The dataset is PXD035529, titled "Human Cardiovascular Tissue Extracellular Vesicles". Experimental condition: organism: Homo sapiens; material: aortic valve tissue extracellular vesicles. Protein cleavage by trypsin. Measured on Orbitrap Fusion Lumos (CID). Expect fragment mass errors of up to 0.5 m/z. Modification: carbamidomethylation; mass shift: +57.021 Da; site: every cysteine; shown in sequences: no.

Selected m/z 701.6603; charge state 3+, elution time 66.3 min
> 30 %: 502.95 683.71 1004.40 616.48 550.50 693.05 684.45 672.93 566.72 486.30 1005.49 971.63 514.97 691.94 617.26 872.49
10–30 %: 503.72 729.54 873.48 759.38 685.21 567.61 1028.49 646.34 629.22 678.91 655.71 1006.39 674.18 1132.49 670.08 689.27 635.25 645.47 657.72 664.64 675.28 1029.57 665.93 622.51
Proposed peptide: DSNTDILLVGAPM(+15.99)YM(+31.99)GTEK
Match confidence: 35%
Not ruled out: another sequence or form (prob. 65%)
Fragment annotation:
  1004.40 y8
  502.95 y8++
  1132.49 y10
  566.72 y10++
  616.48 y11++
  729.54 y13++
  646.34 b6
  759.38 b7
  872.49 b8
  971.63 b9
  486.30 b9++
  1028.49 b10
  514.97 b10++
  550.50 b11++
  629.22 b6-NH3
  1005.49 y8 iso1
  1029.57 b10 iso1